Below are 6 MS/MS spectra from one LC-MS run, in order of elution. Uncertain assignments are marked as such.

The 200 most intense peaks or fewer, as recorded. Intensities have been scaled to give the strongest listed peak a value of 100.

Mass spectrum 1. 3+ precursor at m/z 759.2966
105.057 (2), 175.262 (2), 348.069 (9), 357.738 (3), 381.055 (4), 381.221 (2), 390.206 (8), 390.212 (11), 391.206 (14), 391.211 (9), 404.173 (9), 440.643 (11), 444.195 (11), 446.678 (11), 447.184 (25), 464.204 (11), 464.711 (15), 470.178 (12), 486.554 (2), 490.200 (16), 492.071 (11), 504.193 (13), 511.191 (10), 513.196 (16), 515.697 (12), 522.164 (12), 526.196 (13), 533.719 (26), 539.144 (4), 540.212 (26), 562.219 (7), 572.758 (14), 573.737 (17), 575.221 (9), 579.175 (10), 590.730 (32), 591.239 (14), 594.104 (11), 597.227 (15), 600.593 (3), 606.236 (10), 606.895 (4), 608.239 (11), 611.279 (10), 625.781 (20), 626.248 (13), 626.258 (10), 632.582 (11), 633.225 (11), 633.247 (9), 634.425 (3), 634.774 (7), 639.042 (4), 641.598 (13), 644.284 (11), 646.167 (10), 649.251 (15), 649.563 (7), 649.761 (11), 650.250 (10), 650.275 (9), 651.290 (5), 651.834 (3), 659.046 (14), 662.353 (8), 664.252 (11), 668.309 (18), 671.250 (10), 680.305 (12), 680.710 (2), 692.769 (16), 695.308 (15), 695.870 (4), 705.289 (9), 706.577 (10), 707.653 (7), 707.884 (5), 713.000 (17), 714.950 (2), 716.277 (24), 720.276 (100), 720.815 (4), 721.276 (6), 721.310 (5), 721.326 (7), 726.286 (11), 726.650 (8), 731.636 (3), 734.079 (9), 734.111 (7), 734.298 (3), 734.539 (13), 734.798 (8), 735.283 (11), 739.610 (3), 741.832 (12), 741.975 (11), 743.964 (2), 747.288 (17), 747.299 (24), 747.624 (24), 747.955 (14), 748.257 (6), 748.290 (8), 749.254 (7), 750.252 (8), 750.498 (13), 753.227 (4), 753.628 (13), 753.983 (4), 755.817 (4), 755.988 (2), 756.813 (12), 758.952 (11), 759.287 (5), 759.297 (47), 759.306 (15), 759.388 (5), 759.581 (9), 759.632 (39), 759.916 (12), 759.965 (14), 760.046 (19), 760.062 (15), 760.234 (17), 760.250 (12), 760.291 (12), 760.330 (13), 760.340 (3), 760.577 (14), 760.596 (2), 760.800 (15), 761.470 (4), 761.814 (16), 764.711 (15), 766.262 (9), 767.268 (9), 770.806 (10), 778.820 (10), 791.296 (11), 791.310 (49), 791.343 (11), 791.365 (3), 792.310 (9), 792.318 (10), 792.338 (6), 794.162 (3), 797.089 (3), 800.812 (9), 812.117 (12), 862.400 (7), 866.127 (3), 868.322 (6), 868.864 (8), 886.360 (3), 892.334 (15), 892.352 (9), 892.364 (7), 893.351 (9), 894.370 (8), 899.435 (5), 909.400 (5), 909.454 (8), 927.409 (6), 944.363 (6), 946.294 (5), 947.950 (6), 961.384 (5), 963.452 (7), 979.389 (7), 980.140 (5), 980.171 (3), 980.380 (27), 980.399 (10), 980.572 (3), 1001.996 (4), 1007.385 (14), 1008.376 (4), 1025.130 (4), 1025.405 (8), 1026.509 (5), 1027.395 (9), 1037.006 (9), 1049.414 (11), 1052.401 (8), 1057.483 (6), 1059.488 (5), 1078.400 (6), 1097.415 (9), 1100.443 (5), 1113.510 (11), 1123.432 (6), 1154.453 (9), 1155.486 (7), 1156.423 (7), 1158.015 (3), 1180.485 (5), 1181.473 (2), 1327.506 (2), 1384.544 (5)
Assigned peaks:
y6+ 720.276
y7+ 791.310
prec+++ 759.297
y12++ 590.730
y10++ 533.719
b10-NH3++ 540.212
y16-NH3++ 747.299
b9++ 513.196
y9++ 490.200
b14++ 692.769
b13++ 649.251
b12-NH3++ 597.227
b9-H2O+ 1007.385
b9-H2O++ 504.193
prec-NH3+++ 753.628
b4-H2O+ 522.164
y8++ 446.678
b9-H3PO4++ 464.204
y4+ 390.212
y10-NH3+ 1049.414
b16++ 778.820
y13++ 626.258
y7+ isotope 792.310
y8+ isotope 893.351
b6+ 766.262
y5+ 633.247
y8+ 892.352
y15++ 705.289
y18++ 868.864
prec-H3PO4+++ 726.650
b9+ 1025.405
y11++ 562.219
y9+ 979.389
b6-NH3+ 749.254
y11+ 1123.432
b10-H2O+ 1078.400
b9-H3PO4+ 927.409
b6-H2O+ 748.257
y6+ isotope 721.276
y9-H2O+ 961.384
y12+ 1180.485
b14+ 1384.544
b9-NH3+ 1008.376
y16++ 755.817
b15-H2O++ 734.298
Match: EDKS(ph)PETGTAGGSSTASY(ph)SAGR - 0.99
From protein: Biorientation of chromosomes in cell division protein 1-like 1 (BOD1L1, Q8NFC6) | Observed mass: 2274.868 Da

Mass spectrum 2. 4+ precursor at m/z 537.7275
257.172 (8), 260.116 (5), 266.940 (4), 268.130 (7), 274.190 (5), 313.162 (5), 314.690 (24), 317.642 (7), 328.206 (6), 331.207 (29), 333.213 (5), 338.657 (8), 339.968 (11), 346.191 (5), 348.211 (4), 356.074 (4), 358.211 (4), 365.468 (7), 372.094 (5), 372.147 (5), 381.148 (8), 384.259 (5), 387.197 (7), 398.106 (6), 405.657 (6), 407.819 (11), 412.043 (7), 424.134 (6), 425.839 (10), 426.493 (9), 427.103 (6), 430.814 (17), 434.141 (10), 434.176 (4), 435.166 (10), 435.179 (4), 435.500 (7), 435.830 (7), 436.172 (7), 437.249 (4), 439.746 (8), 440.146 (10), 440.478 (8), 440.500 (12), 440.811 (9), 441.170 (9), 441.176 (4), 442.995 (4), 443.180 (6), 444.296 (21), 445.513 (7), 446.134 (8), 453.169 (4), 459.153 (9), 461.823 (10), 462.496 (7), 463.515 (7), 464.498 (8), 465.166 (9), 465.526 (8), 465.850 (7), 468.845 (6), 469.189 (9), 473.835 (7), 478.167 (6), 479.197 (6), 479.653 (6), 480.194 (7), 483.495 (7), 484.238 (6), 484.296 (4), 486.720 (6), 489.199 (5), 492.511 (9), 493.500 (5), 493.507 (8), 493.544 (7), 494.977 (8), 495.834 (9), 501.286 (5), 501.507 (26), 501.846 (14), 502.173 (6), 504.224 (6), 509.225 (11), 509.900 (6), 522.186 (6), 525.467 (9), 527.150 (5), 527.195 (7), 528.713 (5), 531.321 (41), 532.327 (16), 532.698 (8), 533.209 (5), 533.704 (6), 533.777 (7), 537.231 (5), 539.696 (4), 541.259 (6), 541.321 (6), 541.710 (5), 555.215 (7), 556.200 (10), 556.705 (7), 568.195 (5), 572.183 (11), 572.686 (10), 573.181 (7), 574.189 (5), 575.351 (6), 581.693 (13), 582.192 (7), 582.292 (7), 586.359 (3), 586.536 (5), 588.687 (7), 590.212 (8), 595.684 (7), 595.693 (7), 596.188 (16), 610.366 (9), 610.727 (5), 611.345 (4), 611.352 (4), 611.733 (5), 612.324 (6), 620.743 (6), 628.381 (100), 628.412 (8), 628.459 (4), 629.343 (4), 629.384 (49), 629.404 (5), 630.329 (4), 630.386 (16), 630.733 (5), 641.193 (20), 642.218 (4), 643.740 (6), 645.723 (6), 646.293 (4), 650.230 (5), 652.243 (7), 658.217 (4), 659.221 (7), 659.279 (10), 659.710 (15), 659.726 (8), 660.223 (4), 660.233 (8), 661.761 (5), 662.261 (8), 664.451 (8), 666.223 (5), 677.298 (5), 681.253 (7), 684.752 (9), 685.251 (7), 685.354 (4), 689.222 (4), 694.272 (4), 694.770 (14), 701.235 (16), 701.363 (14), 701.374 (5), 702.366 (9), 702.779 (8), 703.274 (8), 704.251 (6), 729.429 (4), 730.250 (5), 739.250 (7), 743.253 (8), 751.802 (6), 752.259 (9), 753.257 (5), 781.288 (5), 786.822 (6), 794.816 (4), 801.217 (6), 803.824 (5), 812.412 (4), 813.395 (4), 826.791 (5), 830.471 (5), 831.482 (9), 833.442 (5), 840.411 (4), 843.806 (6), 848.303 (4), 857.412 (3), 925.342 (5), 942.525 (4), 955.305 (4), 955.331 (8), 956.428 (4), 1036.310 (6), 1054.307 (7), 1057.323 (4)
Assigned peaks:
y6+ 628.381
y5+ 531.321
y3+ 331.207
y6++ 314.690
y4+ 444.296
b5+ 641.193
b11-H2O++ 701.235
y5+ isotope 532.327
b10++ 659.710
b10+++ 440.146
b12-NH3++ 752.259
y6-H2O+ 610.366
b10+++ 2nd isotope 440.811
b10+++ isotope 440.478
int DHQ 381.148
b8-H3PO4+ 955.331
b11+++ 473.835
b9++ 595.684
b8-H3PO4++ 478.167
b6+ 801.217
b14-H2O++ 843.806
y2+ 274.190
b8++ 527.150
y8+ 830.471
b14-H3PO4++ 803.824
b10-H3PO4++ 610.727
b3-H3PO4+ 313.162
y6-NH3+ 611.352
y7+ 729.429
Match: RSS(ph)DDC(cam)HDHQTTPSLGVR - 0.50 / RS(ph)SDDC(cam)HDHQTTPSLGVR - 0.50
From protein: Protein FAM135A (FAM135A, Q9P2D6) | Observed mass: 2146.881 Da

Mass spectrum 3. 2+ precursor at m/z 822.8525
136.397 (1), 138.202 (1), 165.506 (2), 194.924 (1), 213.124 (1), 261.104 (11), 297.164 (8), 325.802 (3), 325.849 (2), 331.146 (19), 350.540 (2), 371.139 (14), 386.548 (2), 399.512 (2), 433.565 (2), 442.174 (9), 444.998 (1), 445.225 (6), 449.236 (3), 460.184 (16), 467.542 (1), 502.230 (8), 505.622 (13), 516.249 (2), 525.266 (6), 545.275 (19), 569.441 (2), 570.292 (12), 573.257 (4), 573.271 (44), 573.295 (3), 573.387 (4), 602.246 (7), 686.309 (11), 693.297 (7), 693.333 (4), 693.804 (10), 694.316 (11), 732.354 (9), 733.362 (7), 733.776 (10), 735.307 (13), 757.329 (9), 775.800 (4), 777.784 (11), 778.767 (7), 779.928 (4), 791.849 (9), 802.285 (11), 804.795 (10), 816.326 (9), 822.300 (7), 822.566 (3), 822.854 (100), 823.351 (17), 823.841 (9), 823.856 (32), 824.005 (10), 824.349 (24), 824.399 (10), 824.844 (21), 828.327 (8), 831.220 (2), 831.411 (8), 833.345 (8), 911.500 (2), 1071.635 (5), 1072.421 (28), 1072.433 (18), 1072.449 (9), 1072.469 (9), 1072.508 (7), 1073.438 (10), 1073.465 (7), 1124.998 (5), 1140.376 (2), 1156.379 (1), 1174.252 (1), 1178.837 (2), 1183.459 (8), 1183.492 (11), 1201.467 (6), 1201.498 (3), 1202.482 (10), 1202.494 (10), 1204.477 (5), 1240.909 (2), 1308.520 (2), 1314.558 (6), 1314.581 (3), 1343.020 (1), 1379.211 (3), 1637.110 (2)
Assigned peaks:
prec++ 822.854
b5+ 573.271
prec++ 2nd isotope 823.856
a5+ 545.275
b3+ 331.146
y9+ 1072.433
prec++ isotope 823.351
y12++ isotope 693.804
y13++ 757.329
y7+ 732.354
y10-H2O+ 1183.459
y12++ 693.297
y7+ isotope 733.362
y10+ 1201.467
y11+ 1314.558
Match: MQALEPY(ph)PANESSK - 0.90
From protein: mRNA cap guanine-N(7) methyltransferase (RNMT, O43148) | Observed mass: 1643.690 Da

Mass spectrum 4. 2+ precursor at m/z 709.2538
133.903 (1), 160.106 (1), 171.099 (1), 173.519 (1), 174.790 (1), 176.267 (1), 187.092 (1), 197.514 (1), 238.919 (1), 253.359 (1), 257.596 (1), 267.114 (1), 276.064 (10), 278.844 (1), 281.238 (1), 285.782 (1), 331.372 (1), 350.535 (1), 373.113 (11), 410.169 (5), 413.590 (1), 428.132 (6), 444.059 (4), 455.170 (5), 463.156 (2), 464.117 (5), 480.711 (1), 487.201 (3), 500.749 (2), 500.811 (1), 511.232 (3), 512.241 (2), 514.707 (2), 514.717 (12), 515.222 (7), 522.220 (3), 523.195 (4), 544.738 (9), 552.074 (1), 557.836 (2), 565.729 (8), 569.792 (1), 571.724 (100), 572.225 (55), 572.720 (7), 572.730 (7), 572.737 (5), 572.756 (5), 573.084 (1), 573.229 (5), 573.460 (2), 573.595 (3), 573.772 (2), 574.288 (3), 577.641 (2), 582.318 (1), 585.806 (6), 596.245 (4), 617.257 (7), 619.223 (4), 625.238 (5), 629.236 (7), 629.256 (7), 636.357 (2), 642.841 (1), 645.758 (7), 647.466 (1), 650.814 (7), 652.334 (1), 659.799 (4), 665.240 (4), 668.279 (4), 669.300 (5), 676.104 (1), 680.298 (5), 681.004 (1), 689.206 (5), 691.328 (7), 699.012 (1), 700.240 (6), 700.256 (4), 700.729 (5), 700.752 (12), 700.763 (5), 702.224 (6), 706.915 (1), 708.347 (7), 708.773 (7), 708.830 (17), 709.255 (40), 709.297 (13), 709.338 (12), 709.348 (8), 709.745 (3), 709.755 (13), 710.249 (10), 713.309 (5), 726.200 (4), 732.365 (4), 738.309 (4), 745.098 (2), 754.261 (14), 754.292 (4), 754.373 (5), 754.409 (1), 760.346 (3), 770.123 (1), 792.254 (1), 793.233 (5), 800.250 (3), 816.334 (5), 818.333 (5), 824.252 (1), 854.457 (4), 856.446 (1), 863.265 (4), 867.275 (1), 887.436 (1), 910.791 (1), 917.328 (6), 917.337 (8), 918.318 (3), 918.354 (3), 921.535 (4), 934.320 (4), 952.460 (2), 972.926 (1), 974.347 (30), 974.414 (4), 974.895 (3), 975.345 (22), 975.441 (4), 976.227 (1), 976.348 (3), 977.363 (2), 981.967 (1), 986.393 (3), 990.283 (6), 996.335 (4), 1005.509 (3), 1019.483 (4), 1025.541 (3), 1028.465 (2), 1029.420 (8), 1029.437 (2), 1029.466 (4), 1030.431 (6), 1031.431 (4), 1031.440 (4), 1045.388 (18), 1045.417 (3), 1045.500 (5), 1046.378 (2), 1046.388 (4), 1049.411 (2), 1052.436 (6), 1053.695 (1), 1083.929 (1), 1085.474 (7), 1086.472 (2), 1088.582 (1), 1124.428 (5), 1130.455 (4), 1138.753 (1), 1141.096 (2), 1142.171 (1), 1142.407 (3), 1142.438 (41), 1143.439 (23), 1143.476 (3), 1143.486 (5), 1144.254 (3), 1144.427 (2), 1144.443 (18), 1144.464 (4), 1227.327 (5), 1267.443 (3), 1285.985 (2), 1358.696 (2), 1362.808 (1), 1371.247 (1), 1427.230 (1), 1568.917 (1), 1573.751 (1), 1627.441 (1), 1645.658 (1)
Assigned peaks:
y9++ 571.724
y9++ isotope 572.225
y9+ 1142.438
prec++ 709.255
y7+ 974.347
y9+ isotope 1143.439
y7+ isotope 975.345
y8+ 1045.388
y5+ 754.261
b3+ 373.113
b2+ 276.064
y10++ 629.236
y9++ 2nd isotope 572.730
y6+ 917.328
prec-H2O++ 700.240
prec-NH3++ 700.729
y8++ 523.195
y4+ 511.232
y7+ 2nd isotope 976.348
Match: C(cam)DPAGYY(ph)C(cam)GFK - 0.98
From protein: Proteasome subunit alpha type-6 (PSMA6, P60900) | Observed mass: 1416.493 Da

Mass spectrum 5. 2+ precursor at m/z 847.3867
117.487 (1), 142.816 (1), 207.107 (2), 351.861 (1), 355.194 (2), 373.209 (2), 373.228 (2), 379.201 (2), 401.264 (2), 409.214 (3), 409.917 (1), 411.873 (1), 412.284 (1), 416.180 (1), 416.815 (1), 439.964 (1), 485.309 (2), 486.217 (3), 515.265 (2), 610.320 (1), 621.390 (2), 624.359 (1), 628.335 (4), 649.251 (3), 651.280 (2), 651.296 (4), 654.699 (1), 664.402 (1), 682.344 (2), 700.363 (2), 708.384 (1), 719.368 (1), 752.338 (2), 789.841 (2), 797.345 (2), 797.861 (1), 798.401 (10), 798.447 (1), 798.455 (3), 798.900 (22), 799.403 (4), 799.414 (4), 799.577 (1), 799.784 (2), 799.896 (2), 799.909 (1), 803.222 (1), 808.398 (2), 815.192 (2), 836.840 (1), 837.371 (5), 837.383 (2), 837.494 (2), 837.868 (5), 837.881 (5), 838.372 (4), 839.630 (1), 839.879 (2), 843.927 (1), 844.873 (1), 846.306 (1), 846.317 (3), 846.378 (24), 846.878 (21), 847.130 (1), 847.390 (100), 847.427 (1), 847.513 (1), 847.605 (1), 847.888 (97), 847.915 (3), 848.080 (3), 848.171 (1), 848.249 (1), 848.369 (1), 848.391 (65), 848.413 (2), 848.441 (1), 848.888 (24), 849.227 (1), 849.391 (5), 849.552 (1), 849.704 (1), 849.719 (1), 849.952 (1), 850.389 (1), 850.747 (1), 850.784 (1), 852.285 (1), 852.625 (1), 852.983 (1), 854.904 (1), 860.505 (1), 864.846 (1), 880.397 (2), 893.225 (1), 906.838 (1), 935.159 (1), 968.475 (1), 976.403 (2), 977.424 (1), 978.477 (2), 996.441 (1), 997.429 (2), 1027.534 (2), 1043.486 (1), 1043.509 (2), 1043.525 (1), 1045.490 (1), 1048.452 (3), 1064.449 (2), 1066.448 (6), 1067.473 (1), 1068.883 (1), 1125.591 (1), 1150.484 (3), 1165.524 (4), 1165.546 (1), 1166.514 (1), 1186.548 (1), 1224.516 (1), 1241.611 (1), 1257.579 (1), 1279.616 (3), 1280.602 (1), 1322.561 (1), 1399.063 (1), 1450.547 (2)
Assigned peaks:
prec-H3PO4++ 798.401
y9+ 1066.448
b6+ 628.335
y10+ 1165.524
y9-H2O+ 1048.452
y5+ 651.280
y6+ 752.338
b7-NH3+ 682.344
y7+ 880.397
b10+ 1043.509
y3+ 373.228
b6-H2O+ 610.320
b4+ 416.180
y8-H2O+ 977.424
y9-H3PO4+ 968.475
Match: NDSVIVADQTPT(ph)PTR - 0.80 / NDSVIVADQTPTPT(ph)R - 0.10
From protein: Cyclic AMP-dependent transcription factor ATF-2 (ATF2, P15336) | Observed mass: 1692.759 Da

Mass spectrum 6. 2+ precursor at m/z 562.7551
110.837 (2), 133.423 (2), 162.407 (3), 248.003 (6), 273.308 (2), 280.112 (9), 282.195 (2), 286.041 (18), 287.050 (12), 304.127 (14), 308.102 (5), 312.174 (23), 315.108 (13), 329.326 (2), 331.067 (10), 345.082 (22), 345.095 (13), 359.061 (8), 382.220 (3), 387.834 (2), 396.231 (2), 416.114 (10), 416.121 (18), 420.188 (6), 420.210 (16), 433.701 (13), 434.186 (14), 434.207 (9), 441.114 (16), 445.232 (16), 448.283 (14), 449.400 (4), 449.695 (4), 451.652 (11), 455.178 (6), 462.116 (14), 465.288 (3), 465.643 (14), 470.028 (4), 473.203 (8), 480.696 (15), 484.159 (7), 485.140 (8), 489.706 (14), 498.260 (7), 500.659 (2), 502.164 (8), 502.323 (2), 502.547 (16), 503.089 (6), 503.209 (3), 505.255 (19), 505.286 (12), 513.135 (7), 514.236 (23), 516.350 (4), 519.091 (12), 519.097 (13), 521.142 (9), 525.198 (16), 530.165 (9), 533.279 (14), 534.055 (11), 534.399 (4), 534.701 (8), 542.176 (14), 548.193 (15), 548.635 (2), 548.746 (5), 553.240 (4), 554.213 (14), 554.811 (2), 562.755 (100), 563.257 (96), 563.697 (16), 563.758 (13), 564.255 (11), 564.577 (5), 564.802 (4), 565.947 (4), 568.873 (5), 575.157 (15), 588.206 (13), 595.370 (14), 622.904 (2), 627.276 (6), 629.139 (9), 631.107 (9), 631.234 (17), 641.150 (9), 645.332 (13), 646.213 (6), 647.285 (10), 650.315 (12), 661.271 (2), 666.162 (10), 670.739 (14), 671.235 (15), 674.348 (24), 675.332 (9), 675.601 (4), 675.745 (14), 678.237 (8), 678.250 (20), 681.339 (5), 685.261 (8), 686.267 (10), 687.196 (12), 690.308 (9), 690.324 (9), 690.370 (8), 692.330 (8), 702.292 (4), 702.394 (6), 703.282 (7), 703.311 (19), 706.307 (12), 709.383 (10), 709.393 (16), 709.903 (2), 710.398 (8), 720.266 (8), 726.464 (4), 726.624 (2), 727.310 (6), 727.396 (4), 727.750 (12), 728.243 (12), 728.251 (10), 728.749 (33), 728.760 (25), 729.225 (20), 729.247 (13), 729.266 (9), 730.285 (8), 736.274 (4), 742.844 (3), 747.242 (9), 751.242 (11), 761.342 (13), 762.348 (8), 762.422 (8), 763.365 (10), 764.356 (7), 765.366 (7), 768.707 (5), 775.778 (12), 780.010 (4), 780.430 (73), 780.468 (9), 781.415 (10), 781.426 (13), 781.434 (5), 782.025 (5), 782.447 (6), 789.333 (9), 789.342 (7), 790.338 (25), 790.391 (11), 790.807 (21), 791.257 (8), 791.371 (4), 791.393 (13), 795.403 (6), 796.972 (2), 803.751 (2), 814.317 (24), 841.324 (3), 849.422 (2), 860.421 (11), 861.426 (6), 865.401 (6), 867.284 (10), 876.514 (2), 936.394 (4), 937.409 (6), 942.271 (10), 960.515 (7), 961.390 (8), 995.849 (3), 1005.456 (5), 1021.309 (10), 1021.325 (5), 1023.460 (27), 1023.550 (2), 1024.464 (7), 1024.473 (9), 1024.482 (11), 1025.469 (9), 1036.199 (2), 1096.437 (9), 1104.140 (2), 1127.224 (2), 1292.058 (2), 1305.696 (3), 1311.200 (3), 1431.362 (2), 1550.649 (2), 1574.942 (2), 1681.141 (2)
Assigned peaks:
prec++ 562.755
prec++ isotope 563.257
y7+ 780.430
y8+ 1023.460
b2+ 345.082
b3+ 416.121
y6+ 709.393
y4+ 448.283
prec++ 2nd isotope 563.758
prec++ 3rd isotope 564.255
y8+ 2nd isotope 1025.469
b6-NH3+ 747.242
b4+ 530.165
y7-H2O+ 762.422
b8-NH3+ 961.390
y6+ isotope 710.398
y8+ isotope 1024.464
b4-NH3+ 513.135
y8-H2O+ 1005.456
Match: TY(ph)ANFSITK - 0.90
From protein: Protein TASOR 2 (TASOR2, Q5VWN6) | Observed mass: 1123.496 Da

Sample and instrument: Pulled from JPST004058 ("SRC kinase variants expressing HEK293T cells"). The biological material was derived from Homo sapiens. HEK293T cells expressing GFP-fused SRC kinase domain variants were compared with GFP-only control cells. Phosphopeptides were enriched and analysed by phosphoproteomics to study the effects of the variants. The sample: strain: HEK293T; material: cell lysate; extract: TiO2 phosphopeptide enrichment. The enzyme used for digestion was trypsin.